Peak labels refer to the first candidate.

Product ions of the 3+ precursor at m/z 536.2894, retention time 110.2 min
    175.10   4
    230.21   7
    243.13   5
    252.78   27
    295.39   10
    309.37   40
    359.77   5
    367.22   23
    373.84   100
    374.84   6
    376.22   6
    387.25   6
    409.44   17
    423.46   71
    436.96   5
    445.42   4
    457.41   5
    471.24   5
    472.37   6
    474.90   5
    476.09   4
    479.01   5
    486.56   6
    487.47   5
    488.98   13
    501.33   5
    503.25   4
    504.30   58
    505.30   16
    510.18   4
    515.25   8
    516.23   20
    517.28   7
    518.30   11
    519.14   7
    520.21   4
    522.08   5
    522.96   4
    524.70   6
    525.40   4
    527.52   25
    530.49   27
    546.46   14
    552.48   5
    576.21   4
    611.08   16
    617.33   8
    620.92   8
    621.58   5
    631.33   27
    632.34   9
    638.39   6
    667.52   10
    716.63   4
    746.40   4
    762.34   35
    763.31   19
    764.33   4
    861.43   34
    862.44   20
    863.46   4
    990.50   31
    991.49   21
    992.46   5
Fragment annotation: {"175.10": "y1", "387.25": "y3", "516.23": "y4", "631.33": "y5", "762.34": "y6", "861.43": "y7", "990.50": "y8", "552.48": "y9++", "620.92": "y10++", "367.22": "b1", "504.30": "b2", "252.78": "b2++", "617.33": "b3", "309.37": "b3++", "746.40": "b4", "373.84": "b4++", "423.46": "b5++", "488.98": "b6++", "546.46": "b7++", "611.08": "b8++", "667.52": "b9++", "530.49": "prec-H2O+++", "505.30": "b2 isotope", "517.28": "y4 isotope", "632.34": "y5 isotope", "763.31": "y6 isotope", "862.44": "y7 isotope", "991.49": "y8 isotope"}
Ranked matches:
1) [+229.1629]-HHLEVMDELVR, 99%
Mods: a TMT 6/10/11-plex tag on the N-terminus
Elemental formula: C67[13C]4H116N19[15N]O20S
Monoisotopic mass: 1605.8500 Da
Precursor mass error: -2.3 ppm
Matched intensity: 75%
Backbone bonds with an ion: 10 of 10
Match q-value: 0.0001
Source protein: Beta-glucuronidase (Gusb, P06760)
Position in protein: 421-431
Neutral mass: 1605.846 Da

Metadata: Sample organism: Rattus norvegicus. Experimental condition: strain: Han Wistar (RjHan:WI); time: 12 weeks on diet; diet: CDAA and CSAA animals mixed in one TMT plex. Digest: trypsin. Instrument: Orbitrap Fusion Lumos; fragmentation: CID. Fragment m/z values are accurate only to about 0.5.